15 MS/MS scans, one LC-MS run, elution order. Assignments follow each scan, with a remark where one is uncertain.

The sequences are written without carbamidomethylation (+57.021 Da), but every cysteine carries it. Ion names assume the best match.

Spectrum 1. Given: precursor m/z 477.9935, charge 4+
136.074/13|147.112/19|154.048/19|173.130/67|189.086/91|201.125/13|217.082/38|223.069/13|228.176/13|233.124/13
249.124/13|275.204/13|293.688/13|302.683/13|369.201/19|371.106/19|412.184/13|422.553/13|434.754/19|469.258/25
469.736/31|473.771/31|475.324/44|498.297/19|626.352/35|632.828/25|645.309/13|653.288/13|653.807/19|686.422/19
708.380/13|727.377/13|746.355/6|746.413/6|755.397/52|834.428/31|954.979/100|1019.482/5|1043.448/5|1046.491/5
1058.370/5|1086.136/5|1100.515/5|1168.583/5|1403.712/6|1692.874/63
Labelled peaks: 954.979 (precursor 2+), 189.086 (a2), 1692.874 (y15), 475.324 (y4), 217.082 (b2), 834.428 (y7), 632.828 (y11 2+), 147.112 (y1), 136.074 (Imm-Y), 275.204 (y2), 302.683 (y5 2+), 645.309 (b6)
Suggested sequence: SEDGKKPGYLDDETVKK (90%)
Intensity explained: 45%; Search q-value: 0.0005

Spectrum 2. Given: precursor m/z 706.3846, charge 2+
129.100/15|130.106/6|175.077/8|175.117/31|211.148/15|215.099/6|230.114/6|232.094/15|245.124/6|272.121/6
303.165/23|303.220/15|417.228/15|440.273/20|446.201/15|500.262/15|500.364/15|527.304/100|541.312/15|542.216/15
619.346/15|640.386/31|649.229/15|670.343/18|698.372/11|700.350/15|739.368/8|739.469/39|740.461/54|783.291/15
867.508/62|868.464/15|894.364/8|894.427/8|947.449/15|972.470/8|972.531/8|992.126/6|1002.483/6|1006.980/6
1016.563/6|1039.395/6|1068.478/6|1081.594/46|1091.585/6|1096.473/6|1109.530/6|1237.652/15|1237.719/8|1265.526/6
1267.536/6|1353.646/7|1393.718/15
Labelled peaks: 527.304 (y4), 867.508 (y7), 1081.594 (y9), 739.469 (y6), 175.117 (y1), 640.386 (y5), 440.273 (y3), 232.094 (b3), 541.312 (y9 2+), 619.346 (y11 2+), 1237.652 (b12), 1237.719 (y11), 272.121 (int(GVD))
Suggested sequence: SSGVDVQVISHKR (99%)
Intensity explained: 46%; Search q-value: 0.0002

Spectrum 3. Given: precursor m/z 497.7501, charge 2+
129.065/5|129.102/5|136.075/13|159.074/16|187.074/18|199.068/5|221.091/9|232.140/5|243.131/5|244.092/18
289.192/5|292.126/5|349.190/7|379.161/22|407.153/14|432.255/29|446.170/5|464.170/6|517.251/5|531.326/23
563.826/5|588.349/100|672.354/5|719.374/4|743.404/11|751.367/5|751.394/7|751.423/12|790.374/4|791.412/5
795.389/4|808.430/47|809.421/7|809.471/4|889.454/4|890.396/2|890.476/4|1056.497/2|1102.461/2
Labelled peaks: 588.349 (y6), 808.430 (y8), 432.255 (y4), 531.326 (y5), 379.161 (a4), 187.074 (b2), 244.092 (b3), 159.074 (a2), 407.153 (b4), 136.075 (Imm-Y), 751.423 (y7), 221.091 (int(GY)), 464.170 (b5), 129.065 (int(AG)), 232.140 (y2), 446.170 (b5-H2O), 791.412 (y8-NH3)
Suggested sequence: DAGYGVTVGR (99%)
Intensity explained: 76%; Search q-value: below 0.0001

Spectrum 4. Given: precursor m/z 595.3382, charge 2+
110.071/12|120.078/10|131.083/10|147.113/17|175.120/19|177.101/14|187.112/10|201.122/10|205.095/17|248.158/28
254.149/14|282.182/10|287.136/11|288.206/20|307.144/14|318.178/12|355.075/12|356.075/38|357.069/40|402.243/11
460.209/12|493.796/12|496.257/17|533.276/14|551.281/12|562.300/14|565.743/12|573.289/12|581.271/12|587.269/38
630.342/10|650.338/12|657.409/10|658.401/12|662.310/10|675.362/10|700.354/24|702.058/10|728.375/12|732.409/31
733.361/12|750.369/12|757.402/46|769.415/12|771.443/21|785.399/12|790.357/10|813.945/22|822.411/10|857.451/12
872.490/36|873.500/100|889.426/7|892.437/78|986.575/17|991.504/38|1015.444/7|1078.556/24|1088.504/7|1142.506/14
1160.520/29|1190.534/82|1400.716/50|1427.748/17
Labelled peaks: 872.490 (y7), 771.443 (y6), 288.206 (y2), 175.120 (y1), 205.095 (b2), 177.101 (a2), 533.276 (b5), 318.178 (b3), 120.078 (Imm-F), 657.409 (y5)
Suggested sequence: GFITNQQLLR (90%)
Intensity explained: 13%; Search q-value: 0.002
Looks chimeric with: LSVCGIAAICK (2+), giving 147.113 (y1), 201.122 (b2), 307.144 (y2), 562.300 (y5), 732.409 (y7), 892.437 (y8), 991.504 (y9)

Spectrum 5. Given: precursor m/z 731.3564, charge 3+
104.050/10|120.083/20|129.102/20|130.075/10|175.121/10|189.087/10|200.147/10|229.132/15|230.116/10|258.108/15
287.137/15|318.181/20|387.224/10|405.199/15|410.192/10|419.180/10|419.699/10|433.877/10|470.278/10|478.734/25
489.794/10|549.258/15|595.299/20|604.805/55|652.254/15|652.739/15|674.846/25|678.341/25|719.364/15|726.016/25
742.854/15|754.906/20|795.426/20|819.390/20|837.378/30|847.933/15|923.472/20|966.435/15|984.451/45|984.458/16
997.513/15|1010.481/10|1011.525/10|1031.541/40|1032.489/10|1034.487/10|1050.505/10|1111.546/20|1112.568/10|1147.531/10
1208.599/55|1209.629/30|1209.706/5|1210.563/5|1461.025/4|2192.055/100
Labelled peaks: 2192.055 (precursor), 1208.599 (y10), 604.805 (y10 2+), 984.451 (b8), 837.378 (b7), 678.341 (y11 2+), 120.083 (Imm-F), 595.299 (y4), 923.472 (y7), 1111.546 (y9), 229.132 (y2-NH3), 742.854 (b13 2+), 966.435 (b8-H2O), 175.121 (y1), 410.192 (b7-H2O 2+)
Suggested sequence: EGELRDHFPTSTNIWYAR (90%)
Intensity explained: 43%; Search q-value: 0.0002

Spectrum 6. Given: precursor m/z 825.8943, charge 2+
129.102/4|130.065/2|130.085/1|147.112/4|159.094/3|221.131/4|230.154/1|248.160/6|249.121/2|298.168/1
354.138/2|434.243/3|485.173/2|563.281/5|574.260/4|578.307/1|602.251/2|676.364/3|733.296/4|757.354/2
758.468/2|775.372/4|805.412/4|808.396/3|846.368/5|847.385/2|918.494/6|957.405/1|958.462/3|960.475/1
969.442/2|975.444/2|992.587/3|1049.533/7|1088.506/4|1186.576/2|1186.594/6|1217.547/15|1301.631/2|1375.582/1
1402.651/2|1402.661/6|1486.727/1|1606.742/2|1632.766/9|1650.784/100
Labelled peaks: 1650.784 (precursor), 1217.547 (b10), 1049.533 (y8), 918.494 (y7), 248.160 (y2), 1186.594 (y9), 1402.661 (y11), 563.281 (y4), 846.368 (b7), 805.412 (y6), 221.131 (a2), 733.296 (b6), 147.112 (y1), 129.102 (y1-H2O), 574.260 (a5), 775.372 (y12 2+), 1088.506 (b9), 159.094 (Imm-W), 434.243 (y3), 676.364 (y5), 602.251 (b5), 354.138 (int(TDH)), 249.121 (b2), 1301.631 (y10), 130.085 (y1-NH3), 230.154 (y2-H2O), 957.405 (b8-H2O)
Suggested sequence: TFTDHMLEIEWTK (99%)
Intensity explained: 83%; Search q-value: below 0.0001

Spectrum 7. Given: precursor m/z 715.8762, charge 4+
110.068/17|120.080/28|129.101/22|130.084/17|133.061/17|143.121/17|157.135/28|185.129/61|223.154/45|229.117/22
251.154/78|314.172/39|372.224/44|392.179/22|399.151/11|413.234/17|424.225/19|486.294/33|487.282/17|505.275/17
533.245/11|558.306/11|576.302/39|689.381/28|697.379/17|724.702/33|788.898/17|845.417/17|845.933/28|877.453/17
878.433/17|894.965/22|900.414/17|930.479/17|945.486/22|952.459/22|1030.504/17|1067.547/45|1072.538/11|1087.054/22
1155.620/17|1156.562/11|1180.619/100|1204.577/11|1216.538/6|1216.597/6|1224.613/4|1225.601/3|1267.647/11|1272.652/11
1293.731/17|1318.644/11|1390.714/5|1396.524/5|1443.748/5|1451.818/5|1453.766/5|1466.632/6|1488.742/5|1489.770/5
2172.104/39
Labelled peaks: 185.129 (b2), 372.224 (y4), 314.172 (b3), 576.302 (b5), 2172.104 (y20), 724.702 (y20 3+), 157.135 (a2), 689.381 (b6), 129.101 (y1-H2O), 392.179 (int(EVY)), 894.965 (y16 2+), 130.084 (y1-NH3), 413.234 (b4), 845.417 (y15 2+), 877.453 (y8), 930.479 (y17 2+), 1267.647 (b12-H2O), 1224.613 (y22 2+)
Suggested sequence: AIEVYIPSQAVNQAELEKYDNIPAGK (90%)
Intensity explained: 37%; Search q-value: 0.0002
Looks chimeric with: HLLGFEFTPLEK (2+), giving 486.294 (y4), 945.486 (b8), 1155.620 (b10), 1180.619 (y10)

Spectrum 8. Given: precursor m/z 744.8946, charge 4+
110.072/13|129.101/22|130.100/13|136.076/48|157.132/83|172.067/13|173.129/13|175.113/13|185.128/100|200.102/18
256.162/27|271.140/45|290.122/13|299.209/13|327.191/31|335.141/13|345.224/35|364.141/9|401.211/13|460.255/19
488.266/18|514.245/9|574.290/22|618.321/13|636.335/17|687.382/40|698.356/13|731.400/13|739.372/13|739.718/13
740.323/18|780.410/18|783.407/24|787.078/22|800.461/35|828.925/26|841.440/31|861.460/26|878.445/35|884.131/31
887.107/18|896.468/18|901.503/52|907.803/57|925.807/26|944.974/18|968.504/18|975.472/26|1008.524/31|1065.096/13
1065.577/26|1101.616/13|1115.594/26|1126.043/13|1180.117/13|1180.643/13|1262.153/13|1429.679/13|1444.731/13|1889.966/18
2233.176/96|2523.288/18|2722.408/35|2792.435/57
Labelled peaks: 185.128 (b2), 157.132 (a2), 907.803 (y24 3+), 2792.435 (y25), 901.503 (y8), 136.076 (Imm-Y), 271.140 (int(AAQ)), 687.382 (y6), 800.461 (y7), 345.224 (y3), 884.131 (y23 3+), 1008.524 (y18 2+), 841.440 (y22 3+), 256.162 (b3), 1115.594 (y20 2+), 574.290 (y5), 787.078 (y21 3+), 460.255 (y4), 200.102 (int(AQ)), 1101.616 (y10), 618.321 (b6), 1065.096 (y19 2+), 1180.117 (y21 2+), 1444.731 (y26-NH3 2+)
Suggested sequence: ALAAQYETISGRLDEKESLTLLNDGLR (99%)
Intensity explained: 52%; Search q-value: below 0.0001

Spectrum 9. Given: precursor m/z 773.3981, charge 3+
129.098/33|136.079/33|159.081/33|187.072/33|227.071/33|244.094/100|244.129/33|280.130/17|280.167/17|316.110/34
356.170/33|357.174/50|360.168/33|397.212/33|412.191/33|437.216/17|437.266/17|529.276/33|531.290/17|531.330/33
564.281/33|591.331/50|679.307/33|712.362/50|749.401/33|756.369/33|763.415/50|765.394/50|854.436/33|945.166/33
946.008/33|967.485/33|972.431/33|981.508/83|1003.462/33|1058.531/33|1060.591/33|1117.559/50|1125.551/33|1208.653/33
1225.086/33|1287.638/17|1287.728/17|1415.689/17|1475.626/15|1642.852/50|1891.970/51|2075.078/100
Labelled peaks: 244.094 (b2), 2075.078 (y18), 981.508 (y17 2+), 357.174 (b3), 765.394 (y13 2+), 1117.559 (y9), 1642.852 (y14), 756.369 (y6-NH3)
Suggested sequence: DQLATFLNQAVTDKEIQNNR (90%)
Intensity explained: 29%; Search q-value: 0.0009

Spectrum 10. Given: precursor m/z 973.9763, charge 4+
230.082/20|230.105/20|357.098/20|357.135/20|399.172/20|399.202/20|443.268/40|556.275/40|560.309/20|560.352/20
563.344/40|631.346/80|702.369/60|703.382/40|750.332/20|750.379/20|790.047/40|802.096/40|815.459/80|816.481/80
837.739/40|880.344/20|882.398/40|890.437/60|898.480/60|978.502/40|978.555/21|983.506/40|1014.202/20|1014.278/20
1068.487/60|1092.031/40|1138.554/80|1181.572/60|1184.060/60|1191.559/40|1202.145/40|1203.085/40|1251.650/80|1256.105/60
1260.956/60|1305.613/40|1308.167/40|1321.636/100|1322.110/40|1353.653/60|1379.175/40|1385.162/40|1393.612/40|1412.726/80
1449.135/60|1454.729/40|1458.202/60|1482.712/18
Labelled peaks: 1321.636 (b24 2+), 631.346 (y6), 815.459 (y8), 1138.554 (y10), 1251.650 (y11), 1412.726 (b13), 702.369 (y7), 1184.060 (y21 2+), 1256.105 (b23 2+), 1458.202 (b26 2+), 837.739 (b23 3+), 1092.031 (y19 2+), 1305.613 (y23 2+)
Suggested sequence: ITELGDRIVQASENPSTEDRNNAMICYLAGNALEK (90%)
Intensity explained: 36%; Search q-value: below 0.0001

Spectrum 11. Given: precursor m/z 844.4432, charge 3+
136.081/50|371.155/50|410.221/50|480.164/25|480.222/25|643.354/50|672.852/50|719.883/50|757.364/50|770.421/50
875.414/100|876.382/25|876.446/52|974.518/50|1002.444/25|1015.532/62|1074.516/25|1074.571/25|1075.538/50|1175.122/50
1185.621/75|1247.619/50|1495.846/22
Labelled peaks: 875.414 (y8), 1185.621 (b12), 371.155 (int(SPAD)), 719.883 (b15-H2O 2+), 1075.538 (y10), 1247.619 (y12)
Suggested sequence: STHFSASLLAGLVATTVCSPADVVK (60%)

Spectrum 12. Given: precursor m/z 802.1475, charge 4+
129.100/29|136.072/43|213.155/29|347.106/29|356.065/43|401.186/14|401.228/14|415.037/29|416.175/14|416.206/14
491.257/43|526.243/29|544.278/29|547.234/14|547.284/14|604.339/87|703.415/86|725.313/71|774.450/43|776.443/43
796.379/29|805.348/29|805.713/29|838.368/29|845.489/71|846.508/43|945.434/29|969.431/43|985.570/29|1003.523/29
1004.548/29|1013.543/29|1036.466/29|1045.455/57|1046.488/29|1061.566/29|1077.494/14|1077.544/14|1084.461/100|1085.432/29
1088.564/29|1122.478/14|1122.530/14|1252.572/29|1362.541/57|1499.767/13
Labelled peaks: 1084.461 (b9), 604.339 (y5), 703.415 (y6), 725.313 (b6), 845.489 (y8), 1045.455 (b19 2+), 1362.541 (b11), 491.257 (y4), 774.450 (y7), 969.431 (b8), 985.570 (y10-H2O), 1036.466 (b19-H2O 2+), 1061.566 (y21 2+)
Suggested sequence: HVCDNVLMDYDALKDVGSGLGTAAVIVMNK (90%)
Intensity explained: 47%; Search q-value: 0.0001

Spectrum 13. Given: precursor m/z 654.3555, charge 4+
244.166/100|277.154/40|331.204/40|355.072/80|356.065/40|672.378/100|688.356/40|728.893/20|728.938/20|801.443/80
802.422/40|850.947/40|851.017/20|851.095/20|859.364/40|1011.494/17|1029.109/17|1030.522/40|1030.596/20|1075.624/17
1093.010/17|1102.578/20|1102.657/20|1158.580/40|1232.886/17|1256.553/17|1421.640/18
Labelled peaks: 244.166 (y2), 672.378 (b11 2+), 801.443 (y7), 688.356 (y6), 850.947 (b14 2+), 1158.580 (y10), 1102.578 (b9)
Suggested sequence: KNIDKFEQVQILEDLLEEVSPK (90%)
Intensity explained: 43%; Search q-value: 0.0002

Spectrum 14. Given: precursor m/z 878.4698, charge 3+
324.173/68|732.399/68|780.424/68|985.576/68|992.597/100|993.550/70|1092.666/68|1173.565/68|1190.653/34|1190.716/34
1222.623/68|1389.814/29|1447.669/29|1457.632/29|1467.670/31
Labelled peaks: 992.597 (y9), 780.424 (y7), 1173.565 (b11), 1190.716 (y11), 1389.814 (y13)
Suggested sequence: SGQVMVDKVDNAAQVVVITLSNFAK (60%)

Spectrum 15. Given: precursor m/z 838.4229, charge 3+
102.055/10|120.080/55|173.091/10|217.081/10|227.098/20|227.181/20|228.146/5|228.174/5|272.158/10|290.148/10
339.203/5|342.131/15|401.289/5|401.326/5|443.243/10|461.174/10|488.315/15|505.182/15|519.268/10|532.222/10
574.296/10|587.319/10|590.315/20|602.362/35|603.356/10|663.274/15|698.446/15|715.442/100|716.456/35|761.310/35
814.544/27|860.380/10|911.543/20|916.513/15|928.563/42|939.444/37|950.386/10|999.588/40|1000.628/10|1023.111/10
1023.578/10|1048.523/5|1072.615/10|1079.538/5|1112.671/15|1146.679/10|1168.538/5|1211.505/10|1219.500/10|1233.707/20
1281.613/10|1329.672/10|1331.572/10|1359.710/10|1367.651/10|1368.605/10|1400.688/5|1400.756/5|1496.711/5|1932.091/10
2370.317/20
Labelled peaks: 715.442 (y6), 120.080 (Imm-F), 928.563 (y8), 999.588 (y9), 939.444 (b8), 602.362 (y5), 590.315 (b5), 911.543 (y8-NH3), 1233.707 (y11), 342.131 (int(PED)), 488.315 (y4), 1146.679 (y10), 102.055 (Imm-E), 217.081 (int(ES)), 443.243 (b4), 401.289 (y3), 1079.538 (y19 2+)
Suggested sequence: LLESFGEYPEDSFANVLNSLIR (99%)
Intensity explained: 46%; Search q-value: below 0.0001

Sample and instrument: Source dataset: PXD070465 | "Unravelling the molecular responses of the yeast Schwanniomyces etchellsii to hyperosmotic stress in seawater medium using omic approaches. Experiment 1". Proteins were digested with trypsin. What were the spectra measured on? TripleTOF 6600+.